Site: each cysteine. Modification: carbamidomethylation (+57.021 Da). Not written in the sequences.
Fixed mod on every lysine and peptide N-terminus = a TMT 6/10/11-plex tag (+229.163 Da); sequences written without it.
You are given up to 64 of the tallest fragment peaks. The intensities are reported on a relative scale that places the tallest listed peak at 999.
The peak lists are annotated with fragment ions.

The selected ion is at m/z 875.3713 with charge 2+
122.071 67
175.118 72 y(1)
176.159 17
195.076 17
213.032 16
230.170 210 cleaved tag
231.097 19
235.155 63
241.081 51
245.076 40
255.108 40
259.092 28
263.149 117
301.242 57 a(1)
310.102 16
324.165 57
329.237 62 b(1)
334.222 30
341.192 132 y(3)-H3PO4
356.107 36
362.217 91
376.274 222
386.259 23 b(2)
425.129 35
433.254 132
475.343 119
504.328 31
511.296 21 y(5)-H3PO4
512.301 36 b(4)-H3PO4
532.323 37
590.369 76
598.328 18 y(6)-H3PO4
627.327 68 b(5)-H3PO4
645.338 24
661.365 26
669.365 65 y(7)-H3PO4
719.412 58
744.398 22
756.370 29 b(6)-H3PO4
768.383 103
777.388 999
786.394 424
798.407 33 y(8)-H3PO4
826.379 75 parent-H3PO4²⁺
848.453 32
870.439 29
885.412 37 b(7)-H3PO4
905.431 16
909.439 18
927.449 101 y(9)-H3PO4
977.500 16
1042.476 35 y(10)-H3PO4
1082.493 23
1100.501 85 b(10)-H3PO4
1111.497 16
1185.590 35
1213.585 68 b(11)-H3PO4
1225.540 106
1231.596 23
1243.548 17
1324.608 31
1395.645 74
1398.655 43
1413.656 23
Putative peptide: VGGS(ph)DEEASGIPS(ph)R
Probability: 0.99
Mods: phosphorylation on S4 and phosphorylation on S13
Mass error: +3.3 ppm
Matched intensity: 26%
Protein match: Suppressor of SWI4 1 homolog (PPAN, Q9NQ55)
Species: Homo sapiens
Observed mass: 1748.728 Da
Stretches of unproven order: G3-S13

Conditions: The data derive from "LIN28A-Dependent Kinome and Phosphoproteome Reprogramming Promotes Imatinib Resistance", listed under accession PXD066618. The biological source of the sample is Homo sapiens. The study compares the proteome and phosphoproteome of the K562 chronic myeloid leukemia cell line with an imatinib-resistant derivative (ImR), cultured with or without imatinib, to find mediators of tyrosine kinase inhibitor resistance. Further TMT plexes compare ImR cells with LIN28A shRNA knockdown against scrambled control, and K562 cells overexpressing LIN28A against empty vector. Each run is a high-pH fraction of one multiplexed TMT-11plex pool, so conditions are mixed within each run. Sample details: material: cells; medium: IMDM with GlutaMAX and 10% fetal bovine serum; extract: pSer/pThr phosphopeptides (Ti4+-IMAC). The protein sample was treated with trypsin for digestion. The fragmentation method was HCD, and the measurements were made on Q Exactive Plus.